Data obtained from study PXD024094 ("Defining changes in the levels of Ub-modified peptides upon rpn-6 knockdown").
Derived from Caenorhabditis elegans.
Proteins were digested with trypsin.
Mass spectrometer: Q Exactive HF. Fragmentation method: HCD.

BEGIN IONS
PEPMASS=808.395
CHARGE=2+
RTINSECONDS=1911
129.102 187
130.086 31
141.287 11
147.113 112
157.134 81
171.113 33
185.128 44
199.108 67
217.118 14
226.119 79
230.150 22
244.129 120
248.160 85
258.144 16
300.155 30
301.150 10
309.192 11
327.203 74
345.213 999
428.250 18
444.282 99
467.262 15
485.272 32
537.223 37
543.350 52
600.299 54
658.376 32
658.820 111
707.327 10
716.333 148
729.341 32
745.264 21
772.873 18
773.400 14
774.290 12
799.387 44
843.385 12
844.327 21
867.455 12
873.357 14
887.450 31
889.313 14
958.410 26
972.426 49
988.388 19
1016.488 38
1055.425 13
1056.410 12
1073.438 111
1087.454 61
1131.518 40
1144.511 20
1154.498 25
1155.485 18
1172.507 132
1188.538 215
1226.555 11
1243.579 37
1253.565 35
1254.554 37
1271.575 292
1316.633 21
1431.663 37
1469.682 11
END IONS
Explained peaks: 147.113 (y1 +K) | 248.160 (y2 +T) | 345.213 (y3 +P) | 444.282 (y4 +V) | 543.350 (y5 +V) | 658.376 (y6 +D) | 773.400 (y7 +D) | 887.450 (y8 +N) | 1016.488 (y9 +E) | 1131.518 (y10 +D) | 1188.538 (y11 +G) | 1316.633 (y12 +K) | 658.820 (y12++) | 1431.663 (y13 +D) | 716.333 (y13++) | 772.873 (y14++ +L) | 185.128 (b2 +AL) | 300.155 (b3 +D) | 428.250 (b4 +K) | 485.272 (b5 +G) | 600.299 (b6 +D) | 729.341 (b7 +E) | 843.385 (b8 +N) | 958.410 (b9 +D) | 1073.438 (b10 +D) | 537.223 (b10++) | 1172.507 (b11 +V) | 1271.575 (b12 +V) | 1469.682 (b14 +PT) | 129.102 (y1-H2O) | 130.086 (y1-NH3) | 230.150 (y2-H2O) | 327.203 (y3-H2O) | 707.327 (y13-H2O++) | 467.262 (b5-H2O) | 1055.425 (b10-H2O) | 1056.410 (b10-NH3) | 1154.498 (b11-H2O) | 1155.485 (b11-NH3) | 1253.565 (b12-H2O) | 1254.554 (b12-NH3) | 157.134 (a2) | 1144.511 (a11) | 1243.579 (a12) | 799.387 (precursor-H2O++) | 171.113 (PT-CO internal) | 199.108 (PT internal) | 244.129 (DK internal) | 301.150 (DKG internal)
Interpretation: ALDKGDENDDVVPTK
Conf.: 99%
Calculated monoisotopic mass: 1614.7737 Da
Backbone bonds with an ion: 14 of 14
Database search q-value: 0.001
Protein match: Prothymosin alpha (CELE_T24B8.3, Q22719)
Organism: Caenorhabditis elegans